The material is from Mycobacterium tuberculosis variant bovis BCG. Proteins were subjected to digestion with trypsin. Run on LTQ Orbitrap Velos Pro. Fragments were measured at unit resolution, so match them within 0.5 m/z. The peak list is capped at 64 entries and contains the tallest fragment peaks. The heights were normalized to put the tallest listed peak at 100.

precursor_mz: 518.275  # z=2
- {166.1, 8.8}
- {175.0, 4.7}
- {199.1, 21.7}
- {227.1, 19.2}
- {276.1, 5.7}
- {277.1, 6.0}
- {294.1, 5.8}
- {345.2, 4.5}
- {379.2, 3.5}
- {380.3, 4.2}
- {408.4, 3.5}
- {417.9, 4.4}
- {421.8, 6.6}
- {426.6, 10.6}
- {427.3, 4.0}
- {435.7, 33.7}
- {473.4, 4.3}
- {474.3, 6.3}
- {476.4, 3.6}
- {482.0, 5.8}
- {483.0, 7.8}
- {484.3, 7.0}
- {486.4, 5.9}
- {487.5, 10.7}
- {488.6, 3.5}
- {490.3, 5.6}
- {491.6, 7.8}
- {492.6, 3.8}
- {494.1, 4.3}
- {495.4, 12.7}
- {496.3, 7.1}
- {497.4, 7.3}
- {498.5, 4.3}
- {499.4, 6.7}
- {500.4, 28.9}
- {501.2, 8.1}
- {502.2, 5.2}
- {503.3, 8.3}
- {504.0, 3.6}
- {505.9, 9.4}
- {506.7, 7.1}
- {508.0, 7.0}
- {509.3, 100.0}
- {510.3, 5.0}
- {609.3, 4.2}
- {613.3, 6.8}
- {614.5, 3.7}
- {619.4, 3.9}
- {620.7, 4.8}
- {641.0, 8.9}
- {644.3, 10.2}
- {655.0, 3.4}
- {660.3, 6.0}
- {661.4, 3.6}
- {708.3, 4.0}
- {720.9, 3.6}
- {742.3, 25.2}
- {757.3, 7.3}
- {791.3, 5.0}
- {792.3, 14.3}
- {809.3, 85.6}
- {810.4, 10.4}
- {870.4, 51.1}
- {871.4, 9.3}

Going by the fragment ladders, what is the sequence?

The precursor at m/z 518.275 with charge 2+ has a neutral mass of 1034.535 Da.

y series, read from the C-terminus, beginning at water plus a proton (19.018):
y1 166.1: +147.1 = F
y2 294.1: +128.0 = K/Q
y? 708.3: +414.2 = unidentified residues
y? 809.3: +101.0 = T
Gap between the last y ion and the whole peptide (MH+): 226.2 = a gap that could be E + P, or L/I + L/I

From the N-terminus, the b series, with one proton (1.007) as its origin:
b2 227.1: +226.1 = a gap that could be E + P, or L/I + L/I
b4 484.3: +257.2 = a gap that could be A + W, or C(+57.02) + P, or E + K/Q, or R + T
b5 613.3: +129.0 = E
b6 742.3: +129.0 = E
b7 870.4: +128.1 = K/Q
Interval from the last b ion to the full peptide (MH+ less H2O): 147.1 = F

The complement of y 708.3 lies 156.0 from b 484.3: R

These steps get as far as <226.1>TREE(K/Q)F, leaving the gaps open.

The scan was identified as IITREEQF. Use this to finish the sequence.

II accounts for the 226.1 gap (calc. 226.168).
Peptide mass: 1034.540 Da (calculated).

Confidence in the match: confident, 99%
Assignments: 166.1 (y1), 199.1 (a2), 227.1 (b2), 276.1 (y2-18), 277.1 (y2-17), 294.1 (y2), 435.7 (b7^2), 484.3 (b4), 509.3 (p-18^2), 613.3 (b5), 708.3 (y5), 742.3 (b6), 791.3 (y6-18), 792.3 (y6-17), 809.3 (y6), 810.4 (y6 M+1), 870.4 (b7), 871.4 (b7 M+1)